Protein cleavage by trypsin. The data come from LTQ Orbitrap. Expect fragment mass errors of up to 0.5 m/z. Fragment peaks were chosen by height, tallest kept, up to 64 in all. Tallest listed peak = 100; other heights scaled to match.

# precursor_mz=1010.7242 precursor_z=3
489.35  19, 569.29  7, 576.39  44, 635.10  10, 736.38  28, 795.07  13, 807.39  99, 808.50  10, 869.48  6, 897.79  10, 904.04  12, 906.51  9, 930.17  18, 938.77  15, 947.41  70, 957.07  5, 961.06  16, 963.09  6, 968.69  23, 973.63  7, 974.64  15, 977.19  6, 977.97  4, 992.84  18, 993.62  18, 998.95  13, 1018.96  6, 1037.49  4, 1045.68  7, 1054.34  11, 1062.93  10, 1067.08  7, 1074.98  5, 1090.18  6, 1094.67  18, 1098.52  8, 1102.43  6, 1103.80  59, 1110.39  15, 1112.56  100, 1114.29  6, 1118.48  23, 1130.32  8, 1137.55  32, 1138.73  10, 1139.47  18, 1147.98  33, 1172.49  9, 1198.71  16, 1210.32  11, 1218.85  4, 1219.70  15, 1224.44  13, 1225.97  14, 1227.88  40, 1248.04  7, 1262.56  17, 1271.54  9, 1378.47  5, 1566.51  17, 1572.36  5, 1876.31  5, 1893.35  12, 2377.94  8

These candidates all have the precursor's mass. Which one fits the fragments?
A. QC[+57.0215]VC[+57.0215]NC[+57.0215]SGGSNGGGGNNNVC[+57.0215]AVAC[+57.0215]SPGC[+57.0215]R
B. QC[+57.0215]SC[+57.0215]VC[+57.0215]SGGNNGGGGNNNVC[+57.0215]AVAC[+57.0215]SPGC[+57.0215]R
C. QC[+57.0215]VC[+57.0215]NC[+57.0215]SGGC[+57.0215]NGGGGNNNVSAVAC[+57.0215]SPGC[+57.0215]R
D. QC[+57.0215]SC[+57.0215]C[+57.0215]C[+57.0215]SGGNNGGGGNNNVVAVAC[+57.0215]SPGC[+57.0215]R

(B)

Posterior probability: 99%
Marked peaks: 489.35 = y4, 569.29 = y10 2+, 576.39 = y5, 736.38 = y6, 807.39 = y7, 808.50 = y7 isotope, 897.79 = b18 2+, 904.04 = y18 2+, 906.51 = y8, 947.41 = b19 2+, 961.06 = y19 2+, 1037.49 = y21-H2O 2+, 1062.93 = b21 2+, 1074.98 = y22 2+, 1103.80 = b22-H2O 2+, 1110.39 = b10, 1112.56 = b22 2+, 1118.48 = y23 2+, 1137.55 = y10, 1138.73 = y10 isotope, 1147.98 = b23 2+, 1198.71 = y24 2+, 1224.44 = b11, 1227.88 = b24 2+, 1248.04 = y25 2+, 1262.56 = b25-H2O 2+, 1271.54 = b25 2+, 1378.47 = b14-NH3, 1566.51 = b16, 2377.94 = y24-H2O